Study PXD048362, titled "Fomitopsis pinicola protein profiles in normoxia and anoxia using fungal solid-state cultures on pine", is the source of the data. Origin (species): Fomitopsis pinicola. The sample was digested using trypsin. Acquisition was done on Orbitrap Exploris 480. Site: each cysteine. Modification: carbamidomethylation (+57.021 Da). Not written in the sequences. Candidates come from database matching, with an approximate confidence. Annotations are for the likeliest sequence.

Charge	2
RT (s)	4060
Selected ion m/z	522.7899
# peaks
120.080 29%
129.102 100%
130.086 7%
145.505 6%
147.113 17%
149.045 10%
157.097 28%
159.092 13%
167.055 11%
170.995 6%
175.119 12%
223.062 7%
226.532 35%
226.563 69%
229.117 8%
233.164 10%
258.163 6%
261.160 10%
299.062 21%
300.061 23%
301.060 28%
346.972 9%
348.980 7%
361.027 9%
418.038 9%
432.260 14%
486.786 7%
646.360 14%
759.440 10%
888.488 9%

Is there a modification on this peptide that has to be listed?
The answer is no.

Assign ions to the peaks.
129.102 a(2), 157.097 b(2), 147.113 y(1), 646.360 y(5), 432.260 y(3), 159.092 imm. W, 759.440 y(6), 888.488 y(7), 130.086 y(1)-NH3

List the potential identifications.
GVELDVWVK, 99%